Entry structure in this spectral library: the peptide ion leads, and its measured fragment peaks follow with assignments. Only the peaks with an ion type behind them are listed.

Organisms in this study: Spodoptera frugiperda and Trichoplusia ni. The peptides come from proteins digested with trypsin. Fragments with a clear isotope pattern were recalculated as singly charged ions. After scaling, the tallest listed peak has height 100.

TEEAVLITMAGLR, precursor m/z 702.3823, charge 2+
143.118/5 int AV-28
158.092/6 y1-17
171.113/5 int AV
173.092/4 int EA-28
175.119/34 y1
183.076/3 int EA-18
185.165/3 int VL-28
187.144/5 int IT-28
197.129/5 int IT-18
199.180/3 int LI-28
201.086/14 int EA
203.103/54 a2
213.087/10 b2-18
213.159/3 int VL
215.139/6 int IT
227.175/4 int LI
231.097/68 b2
241.082/4 int EE-18
242.150/3 int AGL
259.092/5 int EE
282.144/5 int EAV-18
288.203/8 y2
300.155/11 int EAV
312.119/5 int EEA-18
330.130/10 int EEA
342.130/7 b3-18
345.226/7 y3
360.140/32 b3
399.233/5 y4-17
413.168/12 b4-18
416.261/9 y4
431.177/29 b4
502.248/4 a5
512.234/7 b5-18
530.240/5 b5
547.303/14 y5
625.321/3 b6-18
631.326/3 y6-17
648.349/53 y6
761.433/63 y7
874.517/100 y8
973.585/38 y9
1044.627/27 y10
1173.665/28 y11
How sure: almost certain, 99%

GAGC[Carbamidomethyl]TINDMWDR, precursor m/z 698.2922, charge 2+
129.066/38 b2
133.043/35 imm C(cam)
158.092/13 a3
159.092/9 imm W
175.119/100 y1
186.088/19 b3
290.146/17 y2
476.226/25 y3
607.265/68 y4
722.292/25 y5
819.311/10 y6-17
836.334/90 y6
949.419/57 y7
1050.464/63 y8
1267.526/9 y10
How sure: almost certain, 99%

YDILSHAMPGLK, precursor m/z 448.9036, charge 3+
110.072/37 imm H
129.102/33 y1-18
130.086/27 y1-17
136.076/100 imm Y
147.113/39 y1
251.103/6 a2
260.197/7 y2
268.165/5 int PGL
279.097/5 b2
296.135/4 int SHA
338.181/3 int LSH
342.204/3 int DIL
414.271/23 y4
427.176/2 int SHAM
451.269/2 int ILSH
545.311/4 y5
616.348/10 y6
753.408/18 y7
822.432/2 y8-18
840.438/13 y8
953.522/7 y9
How sure: almost certain, 99%

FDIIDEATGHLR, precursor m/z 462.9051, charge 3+
110.072/9 imm H
120.081/100 imm F
173.093/1 int AT
175.119/12 y1
195.088/1 int GH
199.181/21 int II-28
201.123/25 int DI-28
213.135/2 y3^2+
217.082/4 int DE-28
223.156/2 int HL-28
227.175/4 int II
229.118/17 int DI
235.107/15 a2
241.645/1 y4^2+
245.077/9 int DE
251.151/3 int HL
263.103/17 b2
288.203/5 y2
296.135/1 int TGH
316.115/4 int DEA
342.202/2 int DII
358.161/3 int IDE
376.189/2 b3
408.235/1 y3-17
425.263/4 y3
465.262/1 y4-17
482.283/14 y4
566.302/1 y5-17
583.331/23 y5
636.359/2 y6-18
637.346/2 y6-17
654.368/23 y6
765.400/10 y7-18
783.411/20 y7
880.427/4 y8-18
881.419/2 y8-17
898.437/45 y8
1011.523/14 y9
How sure: almost certain, 99%

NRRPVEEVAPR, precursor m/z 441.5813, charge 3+
112.087/2 imm R-17
158.092/3 y1-17
175.119/12 y1
205.617/1 b3-17^2+
214.130/4 b3^2+
255.145/8 y2-17
272.172/6 y2
326.180/1 y3-17
343.209/8 y3
410.227/8 b3-17
435.578/1 parent-18^3+
507.280/2 b4-17
553.309/2 y5-18
571.321/8 y5
606.347/5 b5-17
682.352/3 y6-18
700.361/7 y6
724.420/4 a6
735.390/4 b6-17
752.417/4 b6
853.465/5 a7
864.432/5 b7-17
881.459/12 b7
896.482/3 y8
952.534/4 a8
980.529/7 b8
1051.568/14 b9
1148.612/3 b10
1191.658/1 y10-17
1322.729/100 parent
How sure: almost certain, 99%